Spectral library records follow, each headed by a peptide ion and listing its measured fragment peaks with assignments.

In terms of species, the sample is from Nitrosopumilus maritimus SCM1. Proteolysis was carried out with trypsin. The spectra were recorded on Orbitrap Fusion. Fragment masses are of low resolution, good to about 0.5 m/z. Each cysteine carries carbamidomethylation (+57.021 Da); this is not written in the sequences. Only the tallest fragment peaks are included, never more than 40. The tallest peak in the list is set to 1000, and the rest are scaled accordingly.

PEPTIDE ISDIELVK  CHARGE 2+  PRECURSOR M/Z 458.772
<pre>
99.2 = 102
129.1 = 52 y1-H2O
147.1 = 94 y1
173.2 = 254 a2
199.1 = 59
201.1 = 210 b2
227.1 = 120
229.1 = 80 y2-NH3
243.1 = 78
246.2 = 137 y2
298.2 = 44 b3-H2O
316.2 = 96 b3
326.2 = 48
356.3 = 69
358.2 = 163
359.3 = 179 y3
409.3 = 203
409.8 = 128
427.2 = 71
445.3 = 241
471.3 = 120 y4-NH3
488.3 = 99 y4
492.4 = 93
530.3 = 49 a5
540.3 = 55 b5-H2O
558.3 = 230 b5
559.3 = 56 b5 M+1
591.4 = 173
592.4 = 60
601.5 = 212 y5
602.5 = 60 y5 M+1
657.4 = 44
716.5 = 375 y6
717.5 = 115 y6 M+1
720.5 = 128
721.5 = 73
785.5 = 60 y7-H2O
803.5 = 1000 y7
804.5 = 498 y7 M+1
817.6 = 43
</pre>
Conf.: almost certain

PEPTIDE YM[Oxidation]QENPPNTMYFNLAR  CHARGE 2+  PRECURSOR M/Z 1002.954
<pre>
175.1 = 49 y1
230.1 = 173
258.1 = 69
276.2 = 59
311.1 = 155 b2
354.2 = 61
355.2 = 61
372.2 = 117
405.2 = 51
439.2 = 103 b3
473.3 = 58 y4
519.3 = 49
568.3 = 124 b4
601.4 = 66
618.4 = 65
620.4 = 109 y5
654.4 = 49 a5
662.4 = 267 y11 2+
662.9 = 257
663.4 = 102
665.3 = 55 b5-NH3
682.3 = 133 b5
683.3 = 55 b5 M+1
783.5 = 110 y6
784.4 = 71 y6 M+1
914.5 = 60 y7
1015.5 = 66 y8
1226.7 = 225 y10
1227.7 = 226
1228.6 = 60
1306.7 = 79 y11-NH3
1307.7 = 52 y11-NH3 M+1
1323.8 = 949 y11
1324.7 = 1000
1325.7 = 272
1437.8 = 196 y12
1438.7 = 237
1439.7 = 54
1567.8 = 67
1695.9 = 54
</pre>
Conf.: almost certain

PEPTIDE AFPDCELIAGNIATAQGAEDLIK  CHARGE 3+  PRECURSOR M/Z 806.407
<pre>
191.1 = 456 a2
243.1 = 220
373.3 = 258 y3 or y7 2+
486.2 = 191
502.2 = 200
542.3 = 449
542.8 = 286
615.3 = 406 y12 2+
616.4 = 182
617.3 = 211 y5
688.5 = 191 y6
727.9 = 232
728.4 = 754 b14-H2O 2+ or y7-NH3
729.4 = 278
745.5 = 998 y7
746.5 = 360 y7 M+1
799.5 = 328
833.4 = 295 b7
834.5 = 190 b7 M+1
856.5 = 502 b17-H2O 2+ or y8-NH3
857.5 = 321
873.5 = 556 y8
874.5 = 271 y8 M+1
944.5 = 503 y9
945.5 = 388 y9 M+1
946.5 = 317
947.5 = 293
970.5 = 381
971.5 = 259
1017.5 = 166 b9
1045.7 = 1000 y10
1046.6 = 536 y10 M+1
1083.6 = 262
1098.6 = 184 y11-H2O
1108.6 = 210
1116.6 = 856 y11
1117.6 = 638 y11 M+1
1118.7 = 204
1188.6 = 252 b11
1189.6 = 268
</pre>
Conf.: almost certain